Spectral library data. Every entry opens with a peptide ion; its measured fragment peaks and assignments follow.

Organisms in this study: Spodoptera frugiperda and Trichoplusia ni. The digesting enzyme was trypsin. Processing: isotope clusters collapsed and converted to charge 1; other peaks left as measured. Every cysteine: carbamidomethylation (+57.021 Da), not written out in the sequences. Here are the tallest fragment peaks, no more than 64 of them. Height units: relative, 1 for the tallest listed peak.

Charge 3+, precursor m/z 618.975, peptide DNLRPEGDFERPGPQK
#1 110.071 ; intensité 0.135
#2 112.087 ; intensité 0.076 "imm. R-NH3"
#3 115.087 ; intensité 0.139
#4 120.081 ; intensité 0.597 "imm. F"
#5 129.102 ; intensité 0.807 "y(1)-H2O"
#6 130.086 ; intensité 0.565 "y(1)-NH3"
#7 136.076 ; intensité 0.152
#8 147.113 ; intensité 0.545 "y(1)"
#9 155.081 ; intensité 0.063 "PG internal"
#10 173.128 ; intensité 0.190
#11 175.119 ; intensité 0.174
#12 185.056 ; intensité 0.121
#13 199.107 ; intensité 0.065 "PE-CO internal"
#14 226.118 ; intensité 0.094 "PQ internal"
#15 227.102 ; intensité 0.073 "PE internal"
#16 230.077 ; intensité 0.302 "b(2)"
#17 232.140 ; intensité 0.156
#18 239.105 ; intensité 0.070
#19 253.163 ; intensité 0.091
#20 258.144 ; intensité 0.078 "y(2)-NH3"
#21 272.172 ; intensité 0.096
#22 337.186 ; intensité 0.071
#23 372.223 ; intensité 0.065 "y(3)"
#24 399.150 ; intensité 0.076 "PEGD internal"
#25 433.219 ; intensité 0.065 "FER internal"
#26 482.235 ; intensité 0.079 "b(4)-NH3"
#27 499.262 ; intensité 0.176 "b(4)"
#28 526.297 ; intensité 0.143 "y(5)"
#29 587.292 ; intensité 0.094
#30 725.358 ; intensité 0.164 "b(6)"
#31 748.373 ; intensité 0.081 "y(13)-NH3^2"
#32 782.375 ; intensité 0.091 "b(7)"
#33 783.393 ; intensité 0.238
#34 806.413 ; intensité 0.064
#35 813.411 ; intensité 0.085
#36 880.375 ; intensité 0.080 "b(8)-NH3"
#37 891.373 ; intensité 0.087
#38 897.405 ; intensité 0.546 "b(8)"
#39 941.491 ; intensité 0.063 "y(8)-NH3"
#40 958.510 ; intensité 0.227 "y(8)"
#41 1124.520 ; intensité 0.203
#42 1173.517 ; intensité 0.074 "b(10)"
#43 1182.547 ; intensité 0.088
#44 1210.550 ; intensité 0.073
#45 1237.596 ; intensité 0.311
#46 1301.621 ; intensité 0.100 "a(11)"
#47 1312.592 ; intensité 0.078 "b(11)-NH3"
#48 1329.606 ; intensité 0.302 "b(11)"
#49 1339.639 ; intensité 0.076
#50 1356.652 ; intensité 0.119 "y(12)"
#51 1368.667 ; intensité 0.163
#52 1455.693 ; intensité 0.178 "a(13)"
#53 1466.669 ; intensité 0.210 "b(13)-NH3"
#54 1483.691 ; intensité 1.000 "b(13)"
#55 1580.743 ; intensité 0.196 "b(14)"
#56 1593.774 ; intensité 0.128
#57 1597.768 ; intensité 0.361
#58 1663.782 ; intensité 0.085
#59 1680.800 ; intensité 0.755 "a(15)"
#60 1691.776 ; intensité 0.088 "b(15)-NH3"
#61 1708.794 ; intensité 0.631 "b(15)"
#62 1726.815 ; intensité 0.168
#63 1739.882 ; intensité 0.066 "y(15)"
#64 1837.883 ; intensité 0.192
Conf.: firm

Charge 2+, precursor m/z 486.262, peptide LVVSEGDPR
#1 110.072 ; intensité 0.101
#2 112.087 ; intensité 0.019 "imm. R-NH3"
#3 115.087 ; intensité 0.025
#4 116.071 ; intensité 0.015
#5 119.082 ; intensité 0.024
#6 120.081 ; intensité 0.064
#7 129.066 ; intensité 0.021
#8 129.102 ; intensité 0.146
#9 130.087 ; intensité 0.070
#10 136.076 ; intensité 0.072
#11 143.118 ; intensité 0.029
#12 147.113 ; intensité 0.105
#13 158.092 ; intensité 0.035 "y(1)-NH3"
#14 159.113 ; intensité 0.018 "VS-CO internal"
#15 167.082 ; intensité 0.033
#16 169.097 ; intensité 0.018 "VS-H2O internal"
#17 169.134 ; intensité 0.021
#18 171.077 ; intensité 0.014
#19 171.113 ; intensité 0.018
#20 171.149 ; intensité 0.021
#21 173.129 ; intensité 0.111
#22 175.119 ; intensité 0.190 "y(1)"
#23 183.056 ; intensité 0.017
#24 183.113 ; intensité 0.014
#25 185.092 ; intensité 0.016 "DP-CO internal"
#26 185.165 ; intensité 0.371 "a(2)"
#27 187.108 ; intensité 0.027 "VS internal"
#28 195.076 ; intensité 0.047
#29 196.061 ; intensité 0.016
#30 197.128 ; intensité 0.030
#31 199.107 ; intensité 0.021
#32 201.124 ; intensité 0.040
#33 213.087 ; intensité 0.016 "DP internal"
#34 213.160 ; intensité 0.211 "b(2)"
#35 217.082 ; intensité 0.023 "SE internal"
#36 218.150 ; intensité 0.016
#37 225.098 ; intensité 0.014
#38 227.102 ; intensité 0.027
#39 229.117 ; intensité 0.013
#40 230.113 ; intensité 0.017
#41 238.155 ; intensité 0.016
#42 242.150 ; intensité 0.020
#43 244.093 ; intensité 0.025
#44 244.165 ; intensité 0.023
#45 254.163 ; intensité 0.021 "y(2)-H2O"
#46 255.146 ; intensité 0.068 "y(2)-NH3"
#47 259.075 ; intensité 0.033
#48 260.197 ; intensité 0.037
#49 268.166 ; intensité 0.022
#50 272.172 ; intensité 1.000 "y(2)"
#51 289.186 ; intensité 0.018
#52 306.160 ; intensité 0.082
#53 386.240 ; intensité 0.017
#54 389.131 ; intensité 0.019 "SEGD internal"
#55 468.285 ; intensité 0.030
#56 473.249 ; intensité 0.014
#57 581.214 ; intensité 0.029
#58 614.306 ; intensité 0.013
#59 643.353 ; intensité 0.015
#60 660.295 ; intensité 0.077 "y(6)"
#61 694.299 ; intensité 0.037
#62 759.363 ; intensité 0.097 "y(7)"
#63 771.400 ; intensité 0.034
#64 955.457 ; intensité 0.017
Conf.: good

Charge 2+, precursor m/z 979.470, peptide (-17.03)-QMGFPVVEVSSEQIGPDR
#1 120.081 ; intensité 0.773 "imm. F"
#2 129.102 ; intensité 0.058
#3 136.076 ; intensité 0.029
#4 147.113 ; intensité 0.049
#5 169.134 ; intensité 1.000 "PV-CO internal"
#6 175.119 ; intensité 0.245 "y(1)"
#7 177.102 ; intensité 0.169
#8 183.055 ; intensité 0.035
#9 197.129 ; intensité 0.391 "PV internal"
#10 201.123 ; intensité 0.043 "VE-CO internal"
#11 229.118 ; intensité 0.078 "VE internal"
#12 243.080 ; intensité 0.048 "b(2)"
#13 244.166 ; intensité 0.110
#14 258.108 ; intensité 0.029 "EQ internal"
#15 268.201 ; intensité 0.032
#16 286.139 ; intensité 0.093
#17 296.197 ; intensité 0.212 "PVV internal"
#18 299.124 ; intensité 0.065
#19 326.233 ; intensité 0.045
#20 328.187 ; intensité 0.035 "VVE internal"
#21 331.198 ; intensité 0.052
#22 339.164 ; intensité 0.030
#23 353.183 ; intensité 0.033
#24 367.235 ; intensité 0.040
#25 376.153 ; intensité 0.041
#26 387.198 ; intensité 0.097 "y(3)"
#27 397.246 ; intensité 0.039
#28 412.208 ; intensité 0.064
#29 414.272 ; intensité 0.068
#30 419.175 ; intensité 0.305 "a(4)"
#31 425.240 ; intensité 0.283 "PVVE internal"
#32 427.193 ; intensité 0.059 "y(4)-NH3"
#33 438.273 ; intensité 0.031
#34 444.220 ; intensité 0.402 "y(4)"
#35 447.170 ; intensité 0.440 "b(4)"
#36 511.194 ; intensité 0.162
#37 524.309 ; intensité 0.039 "PVVEV internal"
#38 535.178 ; intensité 0.031
#39 544.223 ; intensité 0.065 "b(5)"
#40 557.303 ; intensité 0.102 "y(5)"
#41 584.255 ; intensité 0.045
#42 615.295 ; intensité 0.112 "a(6)"
#43 624.275 ; intensité 0.034
#44 643.290 ; intensité 0.176 "b(6)"
#45 668.334 ; intensité 0.029 "y(6)-NH3"
#46 685.364 ; intensité 0.128 "y(6)"
#47 707.335 ; intensité 0.135
#48 742.351 ; intensité 0.037
#49 814.406 ; intensité 0.047 "y(7)"
#50 851.536 ; intensité 0.065
#51 901.438 ; intensité 0.147 "y(8)"
#52 946.476 ; intensité 0.056
#53 988.470 ; intensité 0.517 "y(9)"
#54 1059.533 ; intensité 0.030
#55 1087.538 ; intensité 0.358 "y(10)"
#56 1161.610 ; intensité 0.033
#57 1162.583 ; intensité 0.037
#58 1198.568 ; intensité 0.088 "y(11)-H2O"
#59 1216.582 ; intensité 0.542 "y(11)"
#60 1224.734 ; intensité 0.068
#61 1260.674 ; intensité 0.034
#62 1315.650 ; intensité 0.633 "y(12)"
#63 1414.718 ; intensité 0.029 "y(13)"
#64 1511.771 ; intensité 0.323 "y(14)"
Conf.: firm

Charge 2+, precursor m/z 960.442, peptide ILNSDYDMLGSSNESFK
#1 110.072 ; intensité 0.228
#2 120.081 ; intensité 0.204 "imm. F"
#3 129.102 ; intensité 0.237 "y(1)-H2O"
#4 130.087 ; intensité 0.123 "y(1)-NH3"
#5 136.076 ; intensité 0.246 "imm. Y"
#6 147.113 ; intensité 0.277 "y(1)"
#7 169.134 ; intensité 0.069
#8 174.088 ; intensité 0.086 "NS-CO internal"
#9 175.119 ; intensité 0.202
#10 180.102 ; intensité 0.089
#11 183.113 ; intensité 0.084
#12 184.072 ; intensité 0.086 "NS-H2O internal"
#13 197.129 ; intensité 0.085
#14 199.181 ; intensité 0.897 "a(2)"
#15 200.139 ; intensité 0.076 "LN-CO internal"
#16 201.123 ; intensité 0.070
#17 202.082 ; intensité 0.391 "NS internal"
#18 227.175 ; intensité 0.508 "b(2)"
#19 228.134 ; intensité 0.263 "LN internal"
#20 229.118 ; intensité 0.066
#21 244.095 ; intensité 0.073 "NE internal"
#22 261.127 ; intensité 0.209
#23 279.096 ; intensité 0.077 "DY internal"
#24 294.181 ; intensité 0.139 "y(2)"
#25 299.100 ; intensité 0.080 "NSD-H2O internal"
#26 310.212 ; intensité 0.067
#27 317.110 ; intensité 0.172 "NSD internal"
#28 327.203 ; intensité 0.064
#29 341.219 ; intensité 0.275 "b(3)"
#30 374.169 ; intensité 0.099
#31 374.210 ; intensité 0.265
#32 381.214 ; intensité 0.358 "y(3)"
#33 394.124 ; intensité 0.078 "DYD internal"
#34 415.199 ; intensité 0.103
#35 430.194 ; intensité 0.079 "LNSD internal"
#36 463.147 ; intensité 0.071
#37 473.310 ; intensité 0.155
#38 488.256 ; intensité 0.067
#39 492.247 ; intensité 0.073 "y(4)-H2O"
#40 497.286 ; intensité 0.085
#41 510.258 ; intensité 0.116 "y(4)"
#42 537.345 ; intensité 0.078
#43 543.275 ; intensité 0.077 "b(5)"
#44 544.263 ; intensité 0.068
#45 595.198 ; intensité 0.098
#46 601.339 ; intensité 0.096
#47 624.300 ; intensité 0.127 "y(5)"
#48 650.421 ; intensité 0.084
#49 661.321 ; intensité 0.067
#50 711.329 ; intensité 0.267 "y(6)"
#51 714.420 ; intensité 0.073
#52 798.362 ; intensité 0.237 "y(7)"
#53 837.369 ; intensité 0.141 "y(8)-H2O"
#54 855.383 ; intensité 1.000 "y(8)"
#55 895.591 ; intensité 0.933
#56 968.469 ; intensité 0.440 "y(9)"
#57 1099.509 ; intensité 0.314 "y(10)"
#58 1196.537 ; intensité 0.071
#59 1214.536 ; intensité 0.320 "y(11)"
#60 1220.676 ; intensité 0.130
#61 1377.609 ; intensité 0.154 "y(12)"
#62 1492.630 ; intensité 0.114 "y(13)"
#63 1580.665 ; intensité 0.073
#64 1693.705 ; intensité 0.115 "y(15)"
Conf.: firm

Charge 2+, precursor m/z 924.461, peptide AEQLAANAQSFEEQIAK
#1 110.072 ; intensité 0.063
#2 120.081 ; intensité 0.135 "imm. F"
#3 129.066 ; intensité 0.070
#4 129.103 ; intensité 0.138 "y(1)-H2O"
#5 130.087 ; intensité 0.099 "y(1)-NH3"
#6 136.076 ; intensité 0.072
#7 147.113 ; intensité 0.177 "y(1)"
#8 157.134 ; intensité 0.086 "LA-CO internal"
#9 173.092 ; intensité 0.179 "a(2)"
#10 175.119 ; intensité 0.073
#11 185.129 ; intensité 0.156 "LA internal"
#12 186.088 ; intensité 0.066 "AN internal"
#13 197.129 ; intensité 0.095
#14 201.087 ; intensité 0.481 "b(2)"
#15 214.155 ; intensité 0.155 "QL-CO internal"
#16 218.150 ; intensité 0.239 "y(2)"
#17 219.150 ; intensité 0.065
#18 240.098 ; intensité 0.134 "EQ-H2O internal"
#19 242.150 ; intensité 0.187 "QL internal"
#20 257.125 ; intensité 0.093 "AAN internal"
#21 258.109 ; intensité 0.239 "EQ internal"
#22 268.166 ; intensité 0.074
#23 272.125 ; intensité 0.068
#24 272.172 ; intensité 0.081
#25 277.117 ; intensité 0.060 "FE internal"
#26 296.160 ; intensité 0.175
#27 300.120 ; intensité 0.068
#28 311.136 ; intensité 0.069 "b(3)-H2O"
#29 313.187 ; intensité 0.116 "QLA internal"
#30 328.162 ; intensité 0.063 "AANA internal"
#31 329.146 ; intensité 1.000 "b(3)"
#32 331.234 ; intensité 0.129 "y(3)"
#33 338.182 ; intensité 0.139
#34 353.181 ; intensité 0.168 "EQL-H2O internal"
#35 355.161 ; intensité 0.127
#36 367.198 ; intensité 0.157
#37 371.193 ; intensité 0.064 "EQL internal"
#38 381.175 ; intensité 0.068
#39 387.152 ; intensité 0.075 "EEQ internal"
#40 400.180 ; intensité 0.097
#41 414.236 ; intensité 0.064
#42 424.219 ; intensité 0.098 "b(4)-H2O"
#43 442.225 ; intensité 0.206
#44 459.293 ; intensité 0.165 "y(4)"
#45 468.246 ; intensité 0.112
#46 470.216 ; intensité 0.068
#47 495.258 ; intensité 0.063 "b(5)-H2O"
#48 513.268 ; intensité 0.132 "b(5)"
#49 584.308 ; intensité 0.074 "b(6)"
#50 588.337 ; intensité 0.186 "y(5)"
#51 621.250 ; intensité 0.069
#52 717.380 ; intensité 0.149 "y(6)"
#53 734.340 ; intensité 0.067
#54 864.449 ; intensité 0.111 "y(7)"
#55 909.418 ; intensité 0.114
#56 951.479 ; intensité 0.274 "y(8)"
#57 1062.513 ; intensité 0.131 "y(9)-NH3"
#58 1079.538 ; intensité 0.143 "y(9)"
#59 1150.574 ; intensité 0.235 "y(10)"
#60 1264.617 ; intensité 0.284 "y(11)"
#61 1335.656 ; intensité 0.339 "y(12)"
#62 1389.673 ; intensité 0.067 "y(13)-NH3"
#63 1406.694 ; intensité 0.299 "y(13)"
#64 1519.783 ; intensité 0.061 "y(14)"
Conf.: firm